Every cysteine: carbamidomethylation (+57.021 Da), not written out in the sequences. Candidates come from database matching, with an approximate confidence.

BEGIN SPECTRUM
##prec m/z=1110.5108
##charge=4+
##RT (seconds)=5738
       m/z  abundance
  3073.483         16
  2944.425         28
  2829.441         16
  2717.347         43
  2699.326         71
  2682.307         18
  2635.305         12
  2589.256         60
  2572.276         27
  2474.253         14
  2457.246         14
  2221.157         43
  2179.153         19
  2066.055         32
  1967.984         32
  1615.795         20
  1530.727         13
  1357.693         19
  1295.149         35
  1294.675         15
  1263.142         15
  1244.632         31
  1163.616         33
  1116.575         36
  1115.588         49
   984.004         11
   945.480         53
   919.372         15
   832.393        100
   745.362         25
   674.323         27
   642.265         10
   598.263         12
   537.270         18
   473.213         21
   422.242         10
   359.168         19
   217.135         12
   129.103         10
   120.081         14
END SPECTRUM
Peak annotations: 422.24 is y3; 537.27 is y4; 674.32 is y5; 745.36 is y6; 832.39 is y7; 945.48 is y8; 1115.59 is y10; 1244.63 is y11; 1357.69 is y12; 1615.80 is y14; 984.00 is y17++; 2066.06 is y18; 2179.15 is y19; 1163.62 is y20++; 2457.25 is y21; 2572.28 is y22; 129.10 is y1-H2O; 2682.31 is y23-H2O; 598.26 is b6-NH3; 473.21 is internal-PFNN; 120.08 is imm. F
Possible identities:
  AAPFNNWM[+15.9949]ESAM[+15.9949]EDLQDMFIVHTIEEIEGLISAHDQFK - 0.55
  AAPFNNWM[+15.9949]ESAMEDLQDM[+15.9949]FIVHTIEEIEGLISAHDQFK - 0.20
  AAPFNNWMESAM[+15.9949]EDLQDM[+15.9949]FIVHTIEEIEGLISAHDQFK - 0.10
Positional isomers that this scan does not fully resolve.

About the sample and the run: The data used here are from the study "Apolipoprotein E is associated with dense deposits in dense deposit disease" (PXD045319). organism=Homo sapiens. Conditions of this sample: material: laser-microdissected glomeruli (FFPE kidney biopsy). The digest was prepared with trypsin.